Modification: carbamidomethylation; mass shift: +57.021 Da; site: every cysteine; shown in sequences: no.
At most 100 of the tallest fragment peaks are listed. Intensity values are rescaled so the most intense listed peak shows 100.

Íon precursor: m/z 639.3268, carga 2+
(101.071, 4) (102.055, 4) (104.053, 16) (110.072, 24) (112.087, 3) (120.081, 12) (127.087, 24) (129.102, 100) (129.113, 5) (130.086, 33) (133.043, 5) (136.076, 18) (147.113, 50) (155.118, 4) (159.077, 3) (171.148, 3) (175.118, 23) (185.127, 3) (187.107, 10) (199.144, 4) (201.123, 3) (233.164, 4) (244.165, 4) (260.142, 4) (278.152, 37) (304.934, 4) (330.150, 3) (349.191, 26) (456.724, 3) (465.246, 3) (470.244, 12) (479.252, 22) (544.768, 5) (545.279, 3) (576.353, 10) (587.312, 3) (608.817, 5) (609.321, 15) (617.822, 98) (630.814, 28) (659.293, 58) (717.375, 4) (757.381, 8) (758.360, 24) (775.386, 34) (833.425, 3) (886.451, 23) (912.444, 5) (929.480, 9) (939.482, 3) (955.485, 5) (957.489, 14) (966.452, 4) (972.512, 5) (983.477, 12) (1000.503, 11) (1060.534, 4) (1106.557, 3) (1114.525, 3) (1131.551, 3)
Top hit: CRLNDVK(carb)AMK [fairly confident]
Chemical formula: C51H92N18O16S2
Precursor error: +0.8 ppm
Explained intensity: 49%
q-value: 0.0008
Protein: F-actin cross-linking protein (DPMN_090261, A0A9D4KXE1)
Position in protein: 424-433
Precursor neutral mass: 1276.639 Da
Order not shown by the fragments: C1-D5
Marked peaks: 104.053 [imm. M], 112.087 [imm. R-NH3], 129.102 [y1-H2O], 129.113 [imm. R], 130.086 [y1-NH3], 133.043 [a1], 147.113 [y1], 260.142 [y2-H2O], 278.152 [y2], 330.150 [b5++], 349.191 [y3], 456.724 [b7-NH3++], 630.814 [precursor-NH3++], 659.293 [b5], 758.360 [b6], 912.444 [b7-NH3], 983.477 [b8-NH3], 1000.503 [b8], 1114.525 [b9-NH3], 1131.551 [b9]

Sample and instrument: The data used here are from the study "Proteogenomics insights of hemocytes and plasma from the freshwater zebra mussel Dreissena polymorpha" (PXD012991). The sample originates from Dreissena polymorpha. For digestion, trypsin was used. The instrument in this experiment was Q Exactive.